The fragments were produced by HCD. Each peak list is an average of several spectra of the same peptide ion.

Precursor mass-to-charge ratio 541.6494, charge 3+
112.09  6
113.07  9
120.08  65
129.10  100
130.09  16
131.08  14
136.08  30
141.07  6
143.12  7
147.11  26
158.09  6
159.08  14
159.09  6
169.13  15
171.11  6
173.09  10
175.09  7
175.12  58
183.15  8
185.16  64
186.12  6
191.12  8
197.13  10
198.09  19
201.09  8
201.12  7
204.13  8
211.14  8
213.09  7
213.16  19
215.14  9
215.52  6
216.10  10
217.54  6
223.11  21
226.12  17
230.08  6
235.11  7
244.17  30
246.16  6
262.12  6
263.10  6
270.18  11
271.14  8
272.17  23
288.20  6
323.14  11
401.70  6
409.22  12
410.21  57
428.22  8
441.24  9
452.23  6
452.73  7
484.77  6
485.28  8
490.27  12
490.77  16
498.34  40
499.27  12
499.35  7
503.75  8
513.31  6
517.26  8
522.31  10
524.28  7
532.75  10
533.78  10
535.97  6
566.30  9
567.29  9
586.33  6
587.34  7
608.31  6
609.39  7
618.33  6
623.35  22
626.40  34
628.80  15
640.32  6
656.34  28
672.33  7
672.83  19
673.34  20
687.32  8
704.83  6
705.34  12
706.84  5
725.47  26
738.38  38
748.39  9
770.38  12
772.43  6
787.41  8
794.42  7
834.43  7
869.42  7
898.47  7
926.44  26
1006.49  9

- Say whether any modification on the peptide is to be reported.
  No reportable modification.

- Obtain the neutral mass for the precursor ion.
  Take the m/z, subtract 1.00728, multiply what remains by 3, and you get 1621.926 Da.

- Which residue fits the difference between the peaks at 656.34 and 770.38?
  Observed 114.04, residue mass 114.04, matched to asparagine (N).

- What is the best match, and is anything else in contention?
  AREAIDNKVQPLIR [0.99]

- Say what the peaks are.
  y1 +R 175.12
y2 +I 288.20
y4 +PL 498.34
y5 +Q 626.40
y6 +V 725.47
b6 656.34
b7 +N 770.38
b8 +K 898.47
b9^2 +V 499.27
y1-NH3 158.09
b4-H2O 410.21
b5-NH3 524.28
b9-H2O^2 490.27
b9-NH3^2 490.77
precursor-NH3^3 535.97
R-NH3 immonium 112.09

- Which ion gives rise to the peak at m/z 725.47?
  mz=725.47; ion=y6; description=the last 6 residues (VQPLIR), charge 1+

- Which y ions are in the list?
  y1, y2, y4, y5 and y6.